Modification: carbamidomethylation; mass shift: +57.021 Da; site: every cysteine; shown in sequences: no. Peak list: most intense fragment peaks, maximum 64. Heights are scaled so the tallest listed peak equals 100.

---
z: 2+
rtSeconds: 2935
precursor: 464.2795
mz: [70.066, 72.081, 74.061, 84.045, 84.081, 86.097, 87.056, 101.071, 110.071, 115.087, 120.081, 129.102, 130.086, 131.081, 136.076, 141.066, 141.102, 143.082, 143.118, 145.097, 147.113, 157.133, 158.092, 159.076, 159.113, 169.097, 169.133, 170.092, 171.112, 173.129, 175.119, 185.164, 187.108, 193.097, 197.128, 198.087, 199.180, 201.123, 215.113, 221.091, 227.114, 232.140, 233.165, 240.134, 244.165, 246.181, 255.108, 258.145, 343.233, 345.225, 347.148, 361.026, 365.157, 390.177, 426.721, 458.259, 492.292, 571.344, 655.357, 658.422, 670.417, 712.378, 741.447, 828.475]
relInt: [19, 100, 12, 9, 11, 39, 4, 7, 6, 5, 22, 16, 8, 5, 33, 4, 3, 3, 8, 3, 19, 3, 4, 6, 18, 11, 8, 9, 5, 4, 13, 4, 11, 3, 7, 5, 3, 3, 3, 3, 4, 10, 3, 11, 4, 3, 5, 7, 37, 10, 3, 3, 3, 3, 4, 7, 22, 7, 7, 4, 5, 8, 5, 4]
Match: VSAVLDPVK (prob. 0.50); VSAVIDPVK (prob. 0.50)
The I/L forms fit the peaks equally well.
Measured neutral mass: 926.544 Da
Marked peaks for the first candidate:
y1	147.113
y2	246.181
y3	343.233
y4	458.259
y5	571.344
y6	670.417
y7	741.447
y8	828.475
b2	187.108
b3	258.145
y1-18	129.102
y1-17	130.086
b2-18	169.097
b3-18	240.134
a2	159.113
internal-SA-28	131.081
internal-SA-18	141.066
internal-AV-28	143.118
internal-SA	159.076
internal-PV-28	169.133
internal-AV	171.112
internal-PV	197.128
imm(P)	70.066
imm(V)	72.081
imm(K-17)	84.081
imm(L/I)	86.097

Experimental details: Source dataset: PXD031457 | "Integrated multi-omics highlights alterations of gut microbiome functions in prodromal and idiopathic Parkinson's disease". Recorded for this sample: organism: human gut metagenome; material: feces. Digest: trypsin. The measurements were made on Q Exactive HF.